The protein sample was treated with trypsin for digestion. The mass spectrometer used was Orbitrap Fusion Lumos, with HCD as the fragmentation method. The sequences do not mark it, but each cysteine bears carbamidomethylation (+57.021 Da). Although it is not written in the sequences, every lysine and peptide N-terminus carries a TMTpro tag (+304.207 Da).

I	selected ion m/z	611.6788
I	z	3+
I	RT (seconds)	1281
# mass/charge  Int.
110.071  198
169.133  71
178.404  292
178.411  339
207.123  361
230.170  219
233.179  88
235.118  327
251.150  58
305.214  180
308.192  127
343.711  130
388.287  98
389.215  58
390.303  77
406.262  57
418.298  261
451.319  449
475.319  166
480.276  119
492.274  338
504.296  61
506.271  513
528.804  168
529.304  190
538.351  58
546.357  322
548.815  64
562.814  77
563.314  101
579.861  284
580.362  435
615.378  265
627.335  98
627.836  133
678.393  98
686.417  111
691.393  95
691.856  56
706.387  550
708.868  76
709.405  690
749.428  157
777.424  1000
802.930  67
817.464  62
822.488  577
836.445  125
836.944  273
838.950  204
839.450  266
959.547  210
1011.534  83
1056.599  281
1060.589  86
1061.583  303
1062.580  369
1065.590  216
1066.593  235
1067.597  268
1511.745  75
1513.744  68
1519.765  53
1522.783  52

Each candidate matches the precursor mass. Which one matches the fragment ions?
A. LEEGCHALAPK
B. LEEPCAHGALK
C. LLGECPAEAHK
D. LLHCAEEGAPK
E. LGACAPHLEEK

The answer is E.

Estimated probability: 0.99
Labelled peaks:
110.071,imm. H
207.123,int. PH-CO
235.118,int. PH
251.150,int. HL
305.214,cleaved tag
390.303,a1
418.298,b1
451.319,y1
475.319,b2
480.276,y5^2
506.271,b7^2
528.804,y6^2
529.304,y6^2 M+1
546.357,b3
562.814,b8^2
563.314,b8^2 M+1
580.362,y2
627.335,b9^2
627.836,b9^2 M+1
678.393,a4
691.393,y3-H2O
691.856,b10^2
706.387,b4
709.405,y3
749.428,a5
777.424,b5
822.488,y4
959.547,y5
1011.534,b7
1056.599,y6